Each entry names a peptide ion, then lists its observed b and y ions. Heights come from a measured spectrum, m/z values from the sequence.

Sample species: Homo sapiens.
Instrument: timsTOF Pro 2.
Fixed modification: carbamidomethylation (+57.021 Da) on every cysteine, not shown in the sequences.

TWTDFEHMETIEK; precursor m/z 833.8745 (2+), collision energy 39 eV
-----
1379.615|947 [y11]
1177.462|263 [b9]
1016.472|290 [y8]
780.320|1000 [b6]
619.330|316 [y5]
504.209|790 [b4]
288.134|579 [b2]
-----

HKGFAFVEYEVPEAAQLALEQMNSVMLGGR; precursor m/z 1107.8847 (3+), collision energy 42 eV
-----
1517.246|394 [b27++]
1500.236|620 [y27++]
1460.704|296 [b26++]
1405.693|169 [y13]
1334.656|352 [y12]
1307.642|648 [b11]
1245.112|155 [b22++]
1221.571|704 [y11]
1208.573|521 [b10]
1115.563|141 [b20++]
1092.529|437 [y10]
994.499|535 [b18++]
916.468|352 [b8]
833.430|423 [y8]
719.387|324 [y7]
654.325|493 [b11++]
533.286|507 [y5]
402.246|1000 [y4]
289.162|324 [y3]
-----

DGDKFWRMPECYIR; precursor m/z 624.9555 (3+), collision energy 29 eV
-----
968.433|382 [y7]
837.392|662 [y6]
793.392|368 [y11++]
793.332|338 [b12++]
740.340|809 [y5]
729.344|882 [y10++]
655.810|529 [y9++]
611.297|177 [y4]
563.246|618 [b5]
562.771|1000 [y8++]
518.737|838 [b8++]
453.217|632 [b7++]
451.266|618 [y3]
419.200|779 [y6++]
416.178|529 [b4]
288.083|397 [b3]
-----

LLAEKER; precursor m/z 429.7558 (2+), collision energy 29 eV
-----
745.420|365 [y6]
632.336|1000 [y5]
561.299|579 [y4]
432.257|73 [y3]
304.162|127 [y2]
227.175|181 [b2]
-----

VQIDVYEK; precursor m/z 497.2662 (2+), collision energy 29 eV
-----
894.457|98 [y7]
766.398|1000 [y6]
653.314|294 [y5]
538.287|598 [y4]
456.245|637 [b4]
439.219|245 [y3]
276.155|500 [y2]
-----

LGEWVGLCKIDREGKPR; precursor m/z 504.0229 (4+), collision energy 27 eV
-----
857.464|333 [y14++]
857.459|1000 [y7]
764.425|808 [y13++]
742.432|667 [y6]
714.891|436 [y12++]
714.377|449 [b12++]
686.380|269 [y11++]
629.838|820 [y10++]
586.331|500 [y5]
549.823|256 [y9++]
485.775|513 [y8++]
457.288|141 [y4]
371.720|474 [y6++]
300.155|603 [b3]
272.172|449 [y2]
-----

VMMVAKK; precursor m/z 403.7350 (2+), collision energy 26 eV
-----
707.394|800 [y6]
576.354|157 [y5]
445.313|857 [y4]
362.157|143 [b3]
346.245|557 [y3]
275.208|1000 [y2]
231.116|700 [b2]
-----